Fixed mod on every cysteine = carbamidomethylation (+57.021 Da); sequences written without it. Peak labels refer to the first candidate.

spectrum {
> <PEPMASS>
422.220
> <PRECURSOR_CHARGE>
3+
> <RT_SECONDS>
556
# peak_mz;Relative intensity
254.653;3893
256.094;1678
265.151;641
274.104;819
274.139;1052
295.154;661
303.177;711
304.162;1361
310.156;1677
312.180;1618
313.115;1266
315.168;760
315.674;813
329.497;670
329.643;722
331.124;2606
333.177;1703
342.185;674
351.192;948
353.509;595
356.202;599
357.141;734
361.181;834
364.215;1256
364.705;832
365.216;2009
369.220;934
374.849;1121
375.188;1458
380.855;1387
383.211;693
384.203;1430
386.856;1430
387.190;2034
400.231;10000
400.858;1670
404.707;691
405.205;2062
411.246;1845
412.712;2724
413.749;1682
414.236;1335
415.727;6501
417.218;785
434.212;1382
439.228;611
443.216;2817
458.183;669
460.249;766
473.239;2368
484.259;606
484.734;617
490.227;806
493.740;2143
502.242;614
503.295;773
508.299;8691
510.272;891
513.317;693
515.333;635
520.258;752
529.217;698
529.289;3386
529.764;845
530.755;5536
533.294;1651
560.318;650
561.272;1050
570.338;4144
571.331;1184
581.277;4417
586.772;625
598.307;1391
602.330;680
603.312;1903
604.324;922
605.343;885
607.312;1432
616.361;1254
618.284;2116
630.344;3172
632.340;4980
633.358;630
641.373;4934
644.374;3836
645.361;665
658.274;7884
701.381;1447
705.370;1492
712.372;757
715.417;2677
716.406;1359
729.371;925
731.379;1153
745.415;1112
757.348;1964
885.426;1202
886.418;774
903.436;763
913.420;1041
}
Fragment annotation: y2 312.180; y3 411.246; y4 508.299; y4²⁺ 254.653; b6 658.274; b6²⁺ 329.643; b7 757.348; y2-NH3 295.154
Top candidate: DGRAEEVPVHR - 75%
Neutral mass: 1263.638 Da
Likely co-fragmented peptide: SDAGIPQR/2 at m/z 422.22, with b3 274.104; y2 303.177; b4 331.124; y3 400.231; y4 513.317; y5 570.338; y6 641.373

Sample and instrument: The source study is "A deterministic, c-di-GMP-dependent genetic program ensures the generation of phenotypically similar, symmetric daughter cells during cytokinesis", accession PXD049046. Species of origin: Myxococcus xanthus. The digest was prepared with trypsin. Precursors were fragmented using HCD; instrument: Orbitrap Exploris 480.